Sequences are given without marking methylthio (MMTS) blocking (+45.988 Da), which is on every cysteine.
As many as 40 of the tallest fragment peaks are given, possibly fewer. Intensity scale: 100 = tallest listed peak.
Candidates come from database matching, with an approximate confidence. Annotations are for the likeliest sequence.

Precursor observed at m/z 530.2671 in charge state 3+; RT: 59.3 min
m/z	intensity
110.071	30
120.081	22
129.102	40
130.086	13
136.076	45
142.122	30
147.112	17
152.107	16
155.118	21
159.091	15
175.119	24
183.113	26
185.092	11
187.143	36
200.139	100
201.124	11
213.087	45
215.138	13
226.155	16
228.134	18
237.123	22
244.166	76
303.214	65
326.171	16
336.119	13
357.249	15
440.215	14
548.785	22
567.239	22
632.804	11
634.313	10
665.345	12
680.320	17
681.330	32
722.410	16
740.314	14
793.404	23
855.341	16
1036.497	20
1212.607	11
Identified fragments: 175.119 = y1 | 303.214 = y2 | 567.239 = y4 | 680.320 = y5 | 793.404 = y6 | 1036.497 = y8 | 632.804 = y10++ | 681.330 = y11++ | 228.134 = b2 | 440.215 = b4 | 200.139 = a2 | 326.171 = int LPD
Plausible peptides:
- NLPDLNELICDKR [0.99]
Mods: only the fixed ones; Theoretical neutral mass: 1587.7749 Da; Precursor mass error: +2.9 ppm; Explained intensity: 36%; Bonds covered: 9 of 12; Precursor neutral mass: 1587.779 Da

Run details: Sample organism: Diaphorina citri. Protease used: trypsin. The instrument in this experiment was Q Exactive.